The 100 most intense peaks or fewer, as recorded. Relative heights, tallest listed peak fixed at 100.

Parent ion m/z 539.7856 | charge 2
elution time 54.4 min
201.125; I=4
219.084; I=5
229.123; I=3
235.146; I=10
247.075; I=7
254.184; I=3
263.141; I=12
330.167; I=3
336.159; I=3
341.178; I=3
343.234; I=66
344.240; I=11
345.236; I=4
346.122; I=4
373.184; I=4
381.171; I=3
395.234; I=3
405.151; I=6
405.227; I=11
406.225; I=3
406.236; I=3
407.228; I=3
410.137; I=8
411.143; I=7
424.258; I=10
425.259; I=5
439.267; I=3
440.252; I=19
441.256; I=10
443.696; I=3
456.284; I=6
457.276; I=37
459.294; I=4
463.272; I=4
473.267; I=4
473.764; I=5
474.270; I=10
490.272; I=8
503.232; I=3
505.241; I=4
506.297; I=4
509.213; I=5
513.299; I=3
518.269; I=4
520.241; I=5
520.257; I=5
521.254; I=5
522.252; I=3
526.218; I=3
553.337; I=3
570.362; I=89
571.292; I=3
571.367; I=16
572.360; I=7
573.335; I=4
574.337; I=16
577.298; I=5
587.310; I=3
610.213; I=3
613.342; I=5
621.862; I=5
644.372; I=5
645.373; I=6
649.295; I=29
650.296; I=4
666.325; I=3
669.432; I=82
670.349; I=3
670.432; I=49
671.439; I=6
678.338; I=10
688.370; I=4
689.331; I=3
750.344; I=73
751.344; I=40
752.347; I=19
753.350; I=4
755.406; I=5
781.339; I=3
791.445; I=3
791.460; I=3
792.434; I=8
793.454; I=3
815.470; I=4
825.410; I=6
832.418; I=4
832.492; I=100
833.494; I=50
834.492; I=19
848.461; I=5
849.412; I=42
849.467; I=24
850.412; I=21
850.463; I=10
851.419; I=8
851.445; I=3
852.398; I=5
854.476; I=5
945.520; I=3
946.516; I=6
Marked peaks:
| m/z | ion |
|---|---|
| 343.23 | y3 +PVK |
| 457.28 | y4 +N |
| 570.36 | y5 +L |
| 669.43 | y6 +V |
| 832.49 | y7 +Y |
| 247.08 | b2 +DM |
| 410.14 | b3 +Y |
| 509.21 | b4 +V |
| 439.27 | y4-18 |
| 440.25 | y4-17 |
| 553.34 | y5-17 |
| 815.47 | y7-17 |
| 946.52 | y8-17 |
| 473.76 | y8-17^2 |
| 219.08 | a2 |
| 235.15 | YV-28 internal |
| 263.14 | YV internal |
| 424.26 | VLNP internal |
| 344.24 | y3 isotope |
| 425.26 | VLNP internal isotope |
| 441.26 | y4-17 isotope |
| 571.37 | y5 isotope |
| 670.43 | y6 isotope |
| 671.44 | y6 2nd isotope |
| 833.49 | y7 isotope |
| 834.49 | y7 2nd isotope |
Peptide: DMYVLNPVK (0.99)
Formula: C49H79N11O14S
Error: +3.5 ppm
Cleavages seen: 5 of 8
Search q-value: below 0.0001
Organism: Homo sapiens
Observed mass: 1077.557 Da
Specificity: one end was not made by the enzyme
Order not fixed by the main ion series: D1-M2, P7-K9

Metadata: Derived from Homo sapiens. The proteins underwent trypsin digestion. Acquisition was done on timsTOF Pro.